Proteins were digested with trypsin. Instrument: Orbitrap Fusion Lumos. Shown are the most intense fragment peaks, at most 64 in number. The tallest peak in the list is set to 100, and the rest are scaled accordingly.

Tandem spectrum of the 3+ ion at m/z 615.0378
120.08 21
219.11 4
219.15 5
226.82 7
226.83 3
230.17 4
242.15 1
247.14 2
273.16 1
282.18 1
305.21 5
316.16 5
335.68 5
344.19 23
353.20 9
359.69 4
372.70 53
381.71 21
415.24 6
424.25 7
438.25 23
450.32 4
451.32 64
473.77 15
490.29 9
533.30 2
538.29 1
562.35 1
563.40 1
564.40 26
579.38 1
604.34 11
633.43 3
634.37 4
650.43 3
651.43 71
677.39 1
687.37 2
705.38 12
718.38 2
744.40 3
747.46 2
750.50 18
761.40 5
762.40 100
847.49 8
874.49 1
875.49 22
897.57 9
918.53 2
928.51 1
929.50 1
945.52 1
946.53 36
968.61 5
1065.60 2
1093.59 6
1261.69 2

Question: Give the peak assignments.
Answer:
ion	m/z
y1	451.32
y2	564.40
y3	651.43
y4	750.50
y5	897.57
y6	968.61
b2	490.29
b3	604.34
b4	705.38
b5	762.40
b6	875.49
b7	946.53
b8	1093.59
y3-H2O	633.43
b4-H2O	687.37
b5-H2O	744.40
b7-H2O	928.51
b7-NH3	929.50
b10-H2O	1261.69
a4	677.39
a6	847.49
a7	918.53
a8	1065.60
internal AF	219.11
internal FV-CO	219.15
internal GIA	242.15
internal FV	247.14
immonium F	120.08
tag ion	305.21

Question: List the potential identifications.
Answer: (+304.21)-GQNTGIAFVSLK(+304.21)
ID confidence: very strong, 99%
Not ruled out: none in contention